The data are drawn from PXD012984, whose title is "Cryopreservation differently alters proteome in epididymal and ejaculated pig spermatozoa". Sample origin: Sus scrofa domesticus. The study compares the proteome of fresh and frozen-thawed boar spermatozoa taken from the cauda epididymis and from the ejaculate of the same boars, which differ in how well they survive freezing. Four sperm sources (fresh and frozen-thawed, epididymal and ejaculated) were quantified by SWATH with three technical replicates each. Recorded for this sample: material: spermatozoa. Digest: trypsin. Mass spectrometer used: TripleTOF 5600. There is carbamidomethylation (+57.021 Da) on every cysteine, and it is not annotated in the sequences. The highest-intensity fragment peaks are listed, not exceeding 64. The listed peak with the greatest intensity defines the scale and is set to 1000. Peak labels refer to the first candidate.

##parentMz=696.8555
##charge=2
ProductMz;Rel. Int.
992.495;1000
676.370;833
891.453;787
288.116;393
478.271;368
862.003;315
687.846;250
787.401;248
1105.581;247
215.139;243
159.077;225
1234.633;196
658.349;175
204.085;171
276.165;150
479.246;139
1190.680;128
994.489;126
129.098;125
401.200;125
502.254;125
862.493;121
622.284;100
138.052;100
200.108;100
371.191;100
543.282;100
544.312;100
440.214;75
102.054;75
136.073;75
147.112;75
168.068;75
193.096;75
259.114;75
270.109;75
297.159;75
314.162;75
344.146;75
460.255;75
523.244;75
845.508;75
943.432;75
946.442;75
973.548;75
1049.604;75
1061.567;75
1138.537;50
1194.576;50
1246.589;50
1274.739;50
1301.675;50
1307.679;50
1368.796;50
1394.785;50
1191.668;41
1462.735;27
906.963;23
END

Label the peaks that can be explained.
- y1, 147.112
- y4, 478.271
- y6, 676.370
- y8, 891.453
- y9, 992.495
- y10, 1105.581
- y11, 1234.633
- b2, 159.077
- b3, 288.116
- b4, 401.200
- b5, 502.254
- b12, 1246.589
- y4-H2O, 460.255
- y6-H2O, 658.349
- y7-NH3, 787.401
- b3-H2O, 270.109
- b10-H2O, 994.489
- precursor-H2O(2+), 687.846
- internal-LT, 215.139
- Imm-E, 102.054

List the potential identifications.
1. SAELTSQPTPSFK | 0.99

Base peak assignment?
The signal at m/z 992.495 is annotated y9: the last 9 residues (TSQPTPSFK), charge 1+.

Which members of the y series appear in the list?
y1, y4, y6, y8, y9, y10 and y11.